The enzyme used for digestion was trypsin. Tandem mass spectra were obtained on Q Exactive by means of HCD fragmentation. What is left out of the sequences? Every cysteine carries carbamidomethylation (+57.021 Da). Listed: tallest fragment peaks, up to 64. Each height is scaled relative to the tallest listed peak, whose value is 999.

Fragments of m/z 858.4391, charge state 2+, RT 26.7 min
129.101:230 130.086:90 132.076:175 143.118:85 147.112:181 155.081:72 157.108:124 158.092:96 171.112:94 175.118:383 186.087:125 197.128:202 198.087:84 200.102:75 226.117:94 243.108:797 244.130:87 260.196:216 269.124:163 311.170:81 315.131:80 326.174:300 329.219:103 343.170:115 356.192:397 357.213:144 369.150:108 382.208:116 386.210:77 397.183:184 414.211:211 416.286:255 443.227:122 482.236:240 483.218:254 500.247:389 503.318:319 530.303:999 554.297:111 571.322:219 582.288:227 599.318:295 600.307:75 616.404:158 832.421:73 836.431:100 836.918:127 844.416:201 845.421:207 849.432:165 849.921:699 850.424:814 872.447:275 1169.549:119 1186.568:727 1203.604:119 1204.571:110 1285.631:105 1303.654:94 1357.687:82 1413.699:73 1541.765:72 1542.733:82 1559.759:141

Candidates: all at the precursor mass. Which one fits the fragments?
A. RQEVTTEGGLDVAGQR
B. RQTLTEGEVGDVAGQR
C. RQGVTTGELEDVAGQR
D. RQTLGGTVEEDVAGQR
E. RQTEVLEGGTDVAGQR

A, namely RQEVTTEGGLDVAGQR. Matches among the b and y ions: 11 for A, 8 for B, 7 for C, 8 for D and 8 for E.

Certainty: 0.99
Marked peaks: 175.118 -> y1+, 530.303 -> y5+, 872.447 -> y9+, 1203.604 -> y12+, 1559.759 -> y15+, 414.211 -> b3+, 844.416 -> b7+, 1186.568 -> b11+, 1285.631 -> b12+, 1413.699 -> b14+, 1541.765 -> b15+, 157.108 -> y1-H2O+, 158.092 -> y1-NH3+, 343.170 -> y3-NH3+, 1542.733 -> y15-NH3+, 397.183 -> b3-NH3+, 1169.549 -> b11-NH3+, 386.210 -> a3+, 849.432 -> precursor-H2O++, 849.921 -> precursor-NH3++, 356.192 -> internal VAGQ, 845.421 -> b7+ isotope, 850.424 -> precursor-NH3++ isotope